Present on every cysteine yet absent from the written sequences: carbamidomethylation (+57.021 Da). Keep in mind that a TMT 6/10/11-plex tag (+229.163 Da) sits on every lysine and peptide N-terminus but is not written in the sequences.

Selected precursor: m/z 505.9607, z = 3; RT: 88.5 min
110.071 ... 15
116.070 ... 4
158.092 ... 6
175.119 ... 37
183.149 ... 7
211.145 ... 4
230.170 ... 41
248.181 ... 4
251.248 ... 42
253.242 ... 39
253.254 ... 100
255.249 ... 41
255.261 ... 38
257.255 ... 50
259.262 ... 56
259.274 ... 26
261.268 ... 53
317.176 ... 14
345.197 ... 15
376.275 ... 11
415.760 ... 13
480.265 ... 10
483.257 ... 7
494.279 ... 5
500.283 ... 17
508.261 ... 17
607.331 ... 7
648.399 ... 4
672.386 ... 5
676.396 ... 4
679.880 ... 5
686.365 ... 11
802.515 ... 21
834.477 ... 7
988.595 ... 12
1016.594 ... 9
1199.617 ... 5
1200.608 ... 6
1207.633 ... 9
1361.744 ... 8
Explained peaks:
175.119,y1
500.283,y4
686.365,y5
415.760,b3²⁺
1016.594,b4
158.092,y1-NH3
483.257,y4-NH3
802.515,a3
988.595,a4
230.170,cleaved tag
Shortlist:
1. KNEWPLDR | high
PTMs: only the fixed ones
Theoretical neutral mass: 1514.8611 Da
Mass error: -0.6 ppm
Backbone bonds with an ion: 3 of 7
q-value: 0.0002
Precursor neutral mass: 1514.860 Da
Order not shown by the fragments: K1-E3, P5-D7

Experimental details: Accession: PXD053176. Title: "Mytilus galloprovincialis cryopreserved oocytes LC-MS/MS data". Sampled organism(s): Mytilus galloprovincialis. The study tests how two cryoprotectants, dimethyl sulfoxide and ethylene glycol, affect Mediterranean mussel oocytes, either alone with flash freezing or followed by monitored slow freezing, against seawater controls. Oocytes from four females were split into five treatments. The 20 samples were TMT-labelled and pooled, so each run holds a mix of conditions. Sample conditions: material: oocytes; multiplexed conditions: seawater control, DMSO 1.5 M, ethylene glycol 1.5 M, each cryoprotectant with flash freezing or monitored slow freezing; fraction: 5. Digestion was done with trypsin. MS used: LTQ Orbitrap Elite.